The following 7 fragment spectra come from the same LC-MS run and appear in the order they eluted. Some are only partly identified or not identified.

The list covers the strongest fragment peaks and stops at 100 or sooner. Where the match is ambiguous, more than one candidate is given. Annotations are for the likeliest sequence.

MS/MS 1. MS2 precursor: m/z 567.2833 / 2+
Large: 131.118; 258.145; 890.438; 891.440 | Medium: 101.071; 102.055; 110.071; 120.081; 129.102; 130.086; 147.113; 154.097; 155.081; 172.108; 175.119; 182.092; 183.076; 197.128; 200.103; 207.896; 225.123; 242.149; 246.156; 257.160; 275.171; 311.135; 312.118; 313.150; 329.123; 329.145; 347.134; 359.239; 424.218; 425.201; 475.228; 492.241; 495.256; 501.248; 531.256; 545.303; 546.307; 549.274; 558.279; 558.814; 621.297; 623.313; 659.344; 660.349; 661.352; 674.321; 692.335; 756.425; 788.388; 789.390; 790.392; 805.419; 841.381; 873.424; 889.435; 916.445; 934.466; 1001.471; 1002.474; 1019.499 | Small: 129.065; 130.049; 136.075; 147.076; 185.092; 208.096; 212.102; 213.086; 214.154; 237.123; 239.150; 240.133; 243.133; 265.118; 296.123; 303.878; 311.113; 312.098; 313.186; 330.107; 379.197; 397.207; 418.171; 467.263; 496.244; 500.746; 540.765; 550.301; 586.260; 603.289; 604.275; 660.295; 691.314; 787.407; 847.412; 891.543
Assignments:
  147.113 y1+
  275.171 y2+
  621.297 y4+
  692.335 y5+
  805.419 y6+
  934.466 y7+
  200.103 b2+
  329.145 b3+
  129.102 y1-H2O+
  130.086 y1-NH3+
  257.160 y2-H2O+
  258.145 y2-NH3+
  475.228 y3-H2O+
  603.289 y4-H2O+
  604.275 y4-NH3+
  788.388 y6-NH3+
  916.445 y7-H2O+
  182.092 b2-H2O+
  183.076 b2-NH3+
  311.135 b3-H2O+
  312.118 b3-NH3+
  424.218 b4-H2O+
  425.201 b4-NH3+
  495.256 b5-H2O+
  496.244 b5-NH3+
  623.313 b6-H2O+
  841.381 b7-H2O+
  101.071 a1+
  172.108 a2+
  558.279 parent-H2O++
  313.186 int. LAQ
  418.171 int. AQW[+31.9898]
  531.256 int. LAQW[+31.9898]
  102.055 imm(E)
Peptide: QAELAQW[+31.9898]QK - very likely
Formula: C49H76N14O17
Precursor mass error: +0.7 ppm
Taxon: Homo sapiens
Order taken from the database: Q1-A2, Q6-W7

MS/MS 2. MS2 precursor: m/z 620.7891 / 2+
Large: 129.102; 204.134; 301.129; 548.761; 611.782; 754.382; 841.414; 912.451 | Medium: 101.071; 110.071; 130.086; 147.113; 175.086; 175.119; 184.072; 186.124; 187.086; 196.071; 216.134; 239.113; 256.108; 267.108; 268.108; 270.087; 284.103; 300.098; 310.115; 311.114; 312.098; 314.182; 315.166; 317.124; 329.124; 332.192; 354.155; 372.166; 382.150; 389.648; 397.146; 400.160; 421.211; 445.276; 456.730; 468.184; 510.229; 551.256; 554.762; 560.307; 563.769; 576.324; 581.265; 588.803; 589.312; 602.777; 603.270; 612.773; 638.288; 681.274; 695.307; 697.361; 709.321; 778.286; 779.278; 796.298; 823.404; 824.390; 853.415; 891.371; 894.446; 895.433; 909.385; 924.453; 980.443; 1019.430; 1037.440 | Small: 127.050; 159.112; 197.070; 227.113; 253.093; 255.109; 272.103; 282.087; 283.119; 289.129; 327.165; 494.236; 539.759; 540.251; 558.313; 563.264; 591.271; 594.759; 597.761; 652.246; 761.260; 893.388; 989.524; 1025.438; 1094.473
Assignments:
  147.113 y1+
  204.134 y2+
  332.192 y3+
  445.276 y4+
  560.307 y5+
  697.361 y6+
  754.382 y7+
  841.414 y8+
  421.211 y8++
  912.451 y9+
  456.730 y9++
  329.124 b2+
  400.160 b3+
  681.274 b6+
  796.298 b7+
  909.385 b8+
  1037.440 b9+
  1094.473 b10+
  129.102 y1-H2O+
  130.086 y1-NH3+
  186.124 y2-H2O+
  314.182 y3-H2O+
  315.166 y3-NH3+
  823.404 y8-H2O+
  824.390 y8-NH3+
  894.446 y9-H2O+
  895.433 y9-NH3+
  311.114 b2-H2O+
  312.098 b2-NH3+
  382.150 b3-H2O+
  778.286 b7-H2O+
  779.278 b7-NH3+
  389.648 b7-H2O++
  891.371 b8-H2O+
  1019.430 b9-H2O+
  301.129 a2+
  372.166 a3+
  611.782 parent-H2O++
  253.093 int. HD
  310.115 int. GHD
  397.146 int. SGHD
  494.236 int. HDLQ
  101.071 imm(Q)
  110.071 imm(H)
Peptide: [+27.9949]-NWASGHDLQGK - toss-up

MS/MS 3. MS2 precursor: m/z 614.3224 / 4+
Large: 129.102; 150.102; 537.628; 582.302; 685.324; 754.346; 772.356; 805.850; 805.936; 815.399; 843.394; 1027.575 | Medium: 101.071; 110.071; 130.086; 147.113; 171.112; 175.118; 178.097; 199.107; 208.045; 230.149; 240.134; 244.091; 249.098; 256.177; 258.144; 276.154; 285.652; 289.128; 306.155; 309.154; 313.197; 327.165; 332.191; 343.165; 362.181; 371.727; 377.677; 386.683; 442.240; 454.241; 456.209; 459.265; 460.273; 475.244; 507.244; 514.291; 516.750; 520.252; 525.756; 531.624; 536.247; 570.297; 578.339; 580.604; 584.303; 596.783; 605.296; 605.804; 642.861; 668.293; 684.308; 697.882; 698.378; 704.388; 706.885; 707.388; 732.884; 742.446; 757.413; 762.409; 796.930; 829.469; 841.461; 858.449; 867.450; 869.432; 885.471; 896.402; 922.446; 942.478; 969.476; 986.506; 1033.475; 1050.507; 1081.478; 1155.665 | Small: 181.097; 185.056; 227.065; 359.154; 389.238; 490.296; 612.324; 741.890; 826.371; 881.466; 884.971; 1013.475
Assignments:
  147.113 y1+
  276.154 y2+
  389.238 y3+
  460.273 y4+
  742.446 y7+
  371.727 y7++
  829.469 y8+
  1027.575 y10+
  514.291 y10++
  1155.665 y11+
  578.339 y11++
  642.861 y12++
  706.885 y13++
  757.413 y14++
  805.936 y15++
  537.628 y15+++
  841.461 y16++
  884.971 y17++
  942.478 y18++
  256.177 b2+
  313.197 b3+
  442.240 b4+
  570.297 b5+
  285.652 b5++
  685.324 b6+
  343.165 b6++
  772.356 b7+
  386.683 b7++
  843.394 b8+
  129.102 y1-H2O+
  130.086 y1-NH3+
  258.144 y2-H2O+
  697.882 y13-H2O++
  698.378 y13-NH3++
  796.930 y15-H2O++
  668.293 b6-NH3+
  754.346 b7-H2O+
  377.677 b7-H2O++
  826.371 b8-NH3+
  922.446 b9-H2O+
  815.399 a8+
  171.112 int. PT-CO
  181.097 int. PT-H2O
  199.107 int. PT
  244.091 int. QD
  309.154 int. PTQ-H2O
  327.165 int. PTQ
  359.154 int. TQE
  456.209 int. PTQE
  584.303 int. PTQEK
  101.071 imm(Q)
  707.388 y13++ iso1
  885.471 y17++ iso1
Peptide: RVGEQDSAPTQEKPTSPGKAIEK with an M+1 precursor - near certain
Formula: C103H173N31O38
Taxon: Homo sapiens
Order taken from the database: R1-V2, P14-T15, P17-K19

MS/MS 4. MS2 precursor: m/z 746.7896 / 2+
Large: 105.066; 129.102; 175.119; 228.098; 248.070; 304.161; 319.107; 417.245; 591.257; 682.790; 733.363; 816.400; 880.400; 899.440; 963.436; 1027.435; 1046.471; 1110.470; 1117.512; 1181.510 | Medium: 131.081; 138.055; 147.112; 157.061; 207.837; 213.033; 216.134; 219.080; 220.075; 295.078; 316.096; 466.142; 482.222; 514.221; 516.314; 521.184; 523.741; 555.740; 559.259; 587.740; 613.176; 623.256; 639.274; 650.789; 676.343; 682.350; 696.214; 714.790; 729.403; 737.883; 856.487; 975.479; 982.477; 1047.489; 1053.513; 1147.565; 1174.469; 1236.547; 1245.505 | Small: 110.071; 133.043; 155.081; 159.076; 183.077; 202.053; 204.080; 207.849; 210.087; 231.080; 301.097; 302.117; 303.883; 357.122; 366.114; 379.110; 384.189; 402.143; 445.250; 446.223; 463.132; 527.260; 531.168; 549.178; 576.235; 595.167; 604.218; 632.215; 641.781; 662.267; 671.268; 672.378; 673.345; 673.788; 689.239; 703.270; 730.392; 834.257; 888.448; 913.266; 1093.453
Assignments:
  175.119 y1+
  304.161 y2+
  417.245 y3+
  516.314 y4+
  676.343 y5+
  733.363 y6+
  1027.435 y8+
  514.221 y8++
  1174.469 y9+
  587.740 y9++
  1245.505 y10+
  623.256 y10++
  703.270 y11++
  248.070 b2+
  319.107 b3+
  466.142 b4+
  1110.470 y9-CH4SO+
  555.740 y9-CH4SO++
  1181.510 y10-CH4SO+
  591.257 y10-CH4SO++
  301.097 b3-H2O+
  402.143 b4-CH4SO+
  696.214 b6-CH4SO+
  913.266 b8-CH4SO+
  220.075 a2+
  714.790 parent-CH4SO++
  379.110 int. C[+57.0215]AM[+15.9949]
  133.043 imm(C(cam))
Peptide: SC[+57.0215]AM[+15.9949]M[+31.9898]MGC[+57.0215]VIER - toss-up or SC[+57.0215]AM[+15.9949]MM[+31.9898]GC[+57.0215]VIER - toss-up or SC[+57.0215]AMM[+31.9898]M[+15.9949]GC[+57.0215]VIER - long shot
Taxon: Homo sapiens

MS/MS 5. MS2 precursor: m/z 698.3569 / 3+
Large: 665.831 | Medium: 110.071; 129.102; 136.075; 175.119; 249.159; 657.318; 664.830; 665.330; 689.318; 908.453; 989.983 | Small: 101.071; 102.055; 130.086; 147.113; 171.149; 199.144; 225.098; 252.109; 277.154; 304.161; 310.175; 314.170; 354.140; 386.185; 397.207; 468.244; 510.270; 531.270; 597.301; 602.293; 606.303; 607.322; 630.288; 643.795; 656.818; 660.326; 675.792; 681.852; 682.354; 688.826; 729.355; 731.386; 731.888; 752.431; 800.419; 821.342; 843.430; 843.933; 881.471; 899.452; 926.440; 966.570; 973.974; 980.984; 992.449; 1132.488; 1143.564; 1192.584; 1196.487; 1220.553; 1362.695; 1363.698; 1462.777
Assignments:
  147.113 y1+
  310.175 y2+
  397.207 y3+
  468.244 y4+
  752.431 y7+
  881.471 y8+
  1192.584 y11+
  1362.695 y13+
  681.852 y13++
  731.386 y14++
  843.430 y16++
  277.154 b2+
  630.288 b5+
  729.355 b6+
  899.452 b8+
  129.102 y1-H2O+
  130.086 y1-NH3+
  249.159 a2+
  602.293 a5+
  354.140 int. ESH
  102.055 imm(E)
  110.071 imm(H)
  136.075 imm(Y)
  682.354 y13++ iso1
  731.888 y14++ iso1
  843.933 y16++ iso1
  1363.698 y13+ iso1
Peptide: IYESHVGISSHEGKVASYK with an M+2 precursor - near certain
Formula: C93H143N25O30
Taxon: Homo sapiens
Order taken from the database: I1-Y2, S4-H5, G7-I8, S9-H11, G13-V15

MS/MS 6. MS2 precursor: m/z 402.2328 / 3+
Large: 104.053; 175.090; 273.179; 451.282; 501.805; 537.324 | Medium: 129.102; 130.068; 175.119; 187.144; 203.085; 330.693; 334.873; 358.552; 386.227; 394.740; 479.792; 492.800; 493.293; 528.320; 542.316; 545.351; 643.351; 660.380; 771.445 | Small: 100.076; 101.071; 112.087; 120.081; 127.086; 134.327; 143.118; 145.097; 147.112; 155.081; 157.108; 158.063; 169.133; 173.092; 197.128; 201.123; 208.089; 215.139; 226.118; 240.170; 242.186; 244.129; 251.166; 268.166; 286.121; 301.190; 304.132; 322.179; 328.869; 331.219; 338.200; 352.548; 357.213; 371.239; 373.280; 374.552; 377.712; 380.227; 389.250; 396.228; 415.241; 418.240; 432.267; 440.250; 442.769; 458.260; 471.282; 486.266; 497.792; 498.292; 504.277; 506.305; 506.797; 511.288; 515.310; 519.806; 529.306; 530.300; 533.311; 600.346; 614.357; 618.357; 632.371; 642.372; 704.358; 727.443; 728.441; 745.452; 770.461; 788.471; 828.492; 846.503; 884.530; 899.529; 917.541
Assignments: -
Peptide: unknown

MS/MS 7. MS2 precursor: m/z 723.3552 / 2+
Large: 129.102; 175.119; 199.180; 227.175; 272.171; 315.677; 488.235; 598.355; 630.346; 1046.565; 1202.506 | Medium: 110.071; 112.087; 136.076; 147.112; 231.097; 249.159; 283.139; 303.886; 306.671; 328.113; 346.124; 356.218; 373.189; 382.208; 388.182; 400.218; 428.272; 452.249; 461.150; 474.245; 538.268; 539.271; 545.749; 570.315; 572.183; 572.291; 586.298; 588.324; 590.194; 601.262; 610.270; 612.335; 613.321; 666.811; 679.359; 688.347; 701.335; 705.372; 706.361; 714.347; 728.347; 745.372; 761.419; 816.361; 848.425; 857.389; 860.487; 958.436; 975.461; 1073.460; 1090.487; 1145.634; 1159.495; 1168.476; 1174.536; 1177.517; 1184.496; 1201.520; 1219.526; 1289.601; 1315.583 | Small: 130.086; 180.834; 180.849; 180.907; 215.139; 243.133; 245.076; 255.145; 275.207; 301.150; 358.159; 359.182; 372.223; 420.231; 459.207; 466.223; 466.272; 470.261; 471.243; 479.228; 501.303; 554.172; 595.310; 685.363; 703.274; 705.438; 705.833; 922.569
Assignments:
  175.119 y1+
  272.171 y2+
  428.272 y3+
  630.346 y4+
  745.372 y5+
  373.189 y5++
  975.461 y7+
  488.235 y7++
  1090.487 y8+
  545.749 y8++
  1219.526 y9+
  610.270 y9++
  666.811 y10++
  227.175 b2+
  356.218 b3+
  471.243 b4+
  572.291 b5+
  701.335 b6+
  816.361 b7+
  1174.536 b9+
  255.145 y2-NH3+
  612.335 y4-H2O+
  613.321 y4-NH3+
  728.347 y5-NH3+
  857.389 y6-NH3+
  958.436 y7-NH3+
  479.228 y7-H2O++
  1073.460 y8-NH3+
  1201.520 y9-H2O+
  1202.506 y9-NH3+
  601.262 y9-H2O++
  1315.583 y10-NH3+
  199.180 a2+
  714.347 parent-H2O++
  215.139 int. IE-CO
  231.097 int. TE
  243.133 int. IE
  245.076 int. ED
  328.113 int. EDT-H2O
  346.124 int. EDT
  358.159 int. IED
  359.182 int. W[+15.9949]R
  459.207 int. IEDT
  461.150 int. DTED
  112.087 imm(R-NH3)
Peptide: LIEDTEDW[+15.9949]RPR - very likely
Formula: C62H96N18O22
Precursor mass error: +0.8 ppm
Taxon: Homo sapiens
Order taken from the database: none

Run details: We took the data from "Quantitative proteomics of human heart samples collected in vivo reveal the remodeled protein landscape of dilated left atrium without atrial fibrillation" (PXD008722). The sample under study is from Homo sapiens. The sample: material: right atrium biopsy; clinical group: mitral valve regurgitation; fraction: 2. The protease used was trypsin. Setup: Q Exactive, HCD.